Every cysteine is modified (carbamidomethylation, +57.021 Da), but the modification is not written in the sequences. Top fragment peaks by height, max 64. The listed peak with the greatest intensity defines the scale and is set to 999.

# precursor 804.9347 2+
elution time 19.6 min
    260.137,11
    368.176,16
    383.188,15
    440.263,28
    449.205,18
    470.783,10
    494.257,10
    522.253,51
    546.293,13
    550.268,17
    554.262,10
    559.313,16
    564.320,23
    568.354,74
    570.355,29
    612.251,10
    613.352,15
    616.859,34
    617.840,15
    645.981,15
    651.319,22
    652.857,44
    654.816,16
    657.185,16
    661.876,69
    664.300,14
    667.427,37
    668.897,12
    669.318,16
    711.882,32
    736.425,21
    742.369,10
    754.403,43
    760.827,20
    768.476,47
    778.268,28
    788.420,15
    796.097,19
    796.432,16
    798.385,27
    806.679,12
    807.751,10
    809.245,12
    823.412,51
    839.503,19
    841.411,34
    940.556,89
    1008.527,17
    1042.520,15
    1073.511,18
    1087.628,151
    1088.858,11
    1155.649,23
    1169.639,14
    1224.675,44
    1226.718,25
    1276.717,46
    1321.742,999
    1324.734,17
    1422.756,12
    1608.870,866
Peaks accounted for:
440.263 y4+
568.354 y5+ +K
667.427 y6+ +V
768.476 y7+ +T
839.503 y8+ +A
940.556 y9+ +T
470.783 y9++
1087.628 y10+ +F
1224.675 y11+ +H
1321.742 y12+ +P
754.403 y13++ +W
522.253 b4+
669.318 b5+ +F
841.411 b7+ +TA
1422.756 b12+
711.882 b12++
652.857 y12-NH3++
260.137 a2+
796.432 parent-NH3++
1608.870 parent+
Ranked matches:
- TWPHFTATVKPRPA (firm)
Calculated mass: 1607.8572 Da | Precursor error: -1.5 ppm | Measured neutral mass: 1607.855 Da | Peptide ends: one end was not made by the enzyme

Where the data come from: Taxon: Homo sapiens. The digesting enzyme was trypsin. Acquisition instrument: maXis.